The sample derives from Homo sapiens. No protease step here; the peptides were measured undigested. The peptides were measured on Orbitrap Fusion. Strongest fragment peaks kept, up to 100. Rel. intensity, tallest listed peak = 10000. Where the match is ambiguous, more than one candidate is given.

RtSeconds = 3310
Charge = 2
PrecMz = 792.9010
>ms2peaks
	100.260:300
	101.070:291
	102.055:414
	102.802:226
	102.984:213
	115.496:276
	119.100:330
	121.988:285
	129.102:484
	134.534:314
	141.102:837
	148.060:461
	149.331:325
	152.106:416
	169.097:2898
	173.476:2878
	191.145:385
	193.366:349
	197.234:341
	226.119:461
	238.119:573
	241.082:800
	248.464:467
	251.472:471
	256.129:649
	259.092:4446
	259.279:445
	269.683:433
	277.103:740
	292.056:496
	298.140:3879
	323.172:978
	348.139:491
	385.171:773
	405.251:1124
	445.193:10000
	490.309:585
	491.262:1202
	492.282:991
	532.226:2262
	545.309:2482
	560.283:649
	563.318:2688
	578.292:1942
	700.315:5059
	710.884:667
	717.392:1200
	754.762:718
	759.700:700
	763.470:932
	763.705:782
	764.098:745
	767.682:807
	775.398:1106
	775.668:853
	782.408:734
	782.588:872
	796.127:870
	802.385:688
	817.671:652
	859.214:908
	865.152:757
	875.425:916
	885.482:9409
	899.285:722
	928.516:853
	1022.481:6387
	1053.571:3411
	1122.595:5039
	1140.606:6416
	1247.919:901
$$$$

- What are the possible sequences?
  APPPLSPPQPASPAEE - near certain, 99%

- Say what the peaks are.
  101.070 -> Imm-Q; 102.055 -> Imm-E; 141.102 -> a_2; 148.060 -> y_1; 169.097 -> b_2; 226.119 -> internal PQ; 238.119 -> internal PAS-H2O; 256.129 -> internal PAS; 259.092 -> y_2-H2O; 277.103 -> y_2; 298.140 -> internal PAE; 323.172 -> internal PPQ; 348.139 -> y_3; 385.171 -> internal SPAE; 405.251 -> internal PPPL; 445.193 -> y_4; 491.262 -> internal PPQPA; 492.282 -> internal PPPLS; 532.226 -> y_5; 545.309 -> b_6-H2O; 563.318 -> b_6; 578.292 -> internal PPQPAS; 700.315 -> y_7; 885.482 -> b_9; 1022.481 -> y_10; 1053.571 -> b_11; 1122.595 -> b_12-H2O; 1140.606 -> b_12

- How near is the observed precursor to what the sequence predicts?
  m/z calculated: 792.8988. Resulting error: +2.7 ppm.

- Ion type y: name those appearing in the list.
  y1, y2, y3, y4, y5, y7 and y10.

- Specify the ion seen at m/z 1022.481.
  At m/z 1022.481: y_10, corresponding to the last 10 residues (PPQPASPAEE), charge 1+.

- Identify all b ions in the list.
  b2, b6, b9, b11 and b12.